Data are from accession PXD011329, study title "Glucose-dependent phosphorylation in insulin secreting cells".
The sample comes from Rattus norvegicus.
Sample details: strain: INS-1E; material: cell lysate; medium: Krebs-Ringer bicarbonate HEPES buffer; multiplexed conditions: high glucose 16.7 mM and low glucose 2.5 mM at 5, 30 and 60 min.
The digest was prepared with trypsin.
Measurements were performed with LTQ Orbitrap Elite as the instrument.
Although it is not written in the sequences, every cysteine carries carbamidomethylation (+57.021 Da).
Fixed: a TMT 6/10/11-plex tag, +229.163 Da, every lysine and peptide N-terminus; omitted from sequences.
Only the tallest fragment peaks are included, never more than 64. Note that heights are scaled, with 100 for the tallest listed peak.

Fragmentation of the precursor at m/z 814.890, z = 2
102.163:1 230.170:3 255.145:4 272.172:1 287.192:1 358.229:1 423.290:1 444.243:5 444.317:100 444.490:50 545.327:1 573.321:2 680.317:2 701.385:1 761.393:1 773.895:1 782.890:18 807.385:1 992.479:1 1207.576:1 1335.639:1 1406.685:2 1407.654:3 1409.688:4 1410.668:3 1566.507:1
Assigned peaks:
y2 +PR 272.172
y6 680.317
b1 +G 287.192
b2 +A 358.229
b4 +SQ 573.321
y2-NH3 255.145
a4 545.327
parent-CH4SO++ 782.890
intact tag 230.170
Shortlist:
1) GASQAGM[Oxidation]TGYGMPR 0.85
Mods: oxidation on M7
Formula: C64[13C]4H110N19[15N]O22S2
Matched intensity: 16%
Residues whose order the peaks leave open: S3-Q4, A5-T8, G9-M12, P13-R14